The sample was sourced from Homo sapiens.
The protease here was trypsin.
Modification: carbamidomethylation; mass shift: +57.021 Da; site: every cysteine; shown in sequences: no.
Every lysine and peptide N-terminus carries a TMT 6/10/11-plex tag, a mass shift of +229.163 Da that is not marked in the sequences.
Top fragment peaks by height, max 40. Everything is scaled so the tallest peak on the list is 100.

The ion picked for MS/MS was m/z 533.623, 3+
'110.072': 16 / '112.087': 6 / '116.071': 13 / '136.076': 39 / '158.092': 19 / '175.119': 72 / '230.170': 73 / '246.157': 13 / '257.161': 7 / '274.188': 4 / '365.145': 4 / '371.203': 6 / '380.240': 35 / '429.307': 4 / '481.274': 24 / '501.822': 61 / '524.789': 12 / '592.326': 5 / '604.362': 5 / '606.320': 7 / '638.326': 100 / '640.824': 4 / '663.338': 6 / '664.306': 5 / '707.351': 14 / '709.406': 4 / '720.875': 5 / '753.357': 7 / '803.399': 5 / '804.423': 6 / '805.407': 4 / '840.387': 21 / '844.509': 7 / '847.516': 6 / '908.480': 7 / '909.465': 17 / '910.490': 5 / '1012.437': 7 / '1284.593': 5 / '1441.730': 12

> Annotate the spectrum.
175.119 [y1 +R], 274.188 [y2 +V], 638.326 [y5 +SYN], 753.357 [y6 +N[+0.9840]], 840.387 [y7 +S], 1012.437 [y9 +GD], 380.240 [b3²⁺ +KGD], 481.274 [b5²⁺ +SN[+0.9840]], 524.789 [b6²⁺ +S], 606.320 [b7²⁺ +Y], 663.338 [b8²⁺ +N], 158.092 [y1-NH3], 257.161 [y2-NH3], 371.203 [y3-NH3], 365.145 [int(SYN)], 112.087 [R-NH3 immonium], 136.076 [Y immonium], 230.170 [whole tag]

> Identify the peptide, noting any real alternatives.
KGDSN[+0.9840]SYNVR
Estimated confidence: 99%